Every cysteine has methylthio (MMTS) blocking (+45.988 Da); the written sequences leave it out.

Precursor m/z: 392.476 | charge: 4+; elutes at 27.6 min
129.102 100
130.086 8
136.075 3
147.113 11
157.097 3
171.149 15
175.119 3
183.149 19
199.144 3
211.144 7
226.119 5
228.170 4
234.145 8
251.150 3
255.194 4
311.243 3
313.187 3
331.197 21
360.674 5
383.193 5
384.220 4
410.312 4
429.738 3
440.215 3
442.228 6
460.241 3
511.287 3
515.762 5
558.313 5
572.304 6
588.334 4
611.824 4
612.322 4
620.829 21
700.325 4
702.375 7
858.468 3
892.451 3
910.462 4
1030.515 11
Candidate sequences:
#1 VVKPLGN[Deamidated]GVNKEPSK, near certain, 98%
Modifications: deamidation on N7; Molecular formula: C69H119N19O22; Calculated monoisotopic mass: 1565.8777 Da; Explained intensity: 85%; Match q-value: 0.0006; From protein: U3 small nucleolar ribonucleoprotein protein MPP10 (MARPO_0077s0037, A0A2R6WLH2); Residues: 4-18; Measured neutral mass: 1565.875 Da
Matched peaks: 129.102 y1-H2O, 130.086 y1-NH3, 147.113 y1, 157.097 y3-H2O++, 171.149 a2, 183.149 internal PL-CO, 199.144 b2, 211.144 internal PL, 228.170 internal VK, 234.145 y2, 313.187 y3-H2O, 331.197 y3, 383.193 internal PLGN[Deamidated], 429.738 y8++, 440.215 internal PLGN[Deamidated]G, 442.228 y4-H2O, 460.241 y4, 515.762 y10++, 572.304 y11++, 588.334 y5, 611.824 y12-H2O++, 612.322 y12-NH3++, 620.829 y12++, 702.375 y6, 858.468 y8, 1030.515 y10

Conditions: Sample origin: Marchantia polymorpha. The digestion used trypsin. Instrument: Orbitrap Exploris 480, HCD.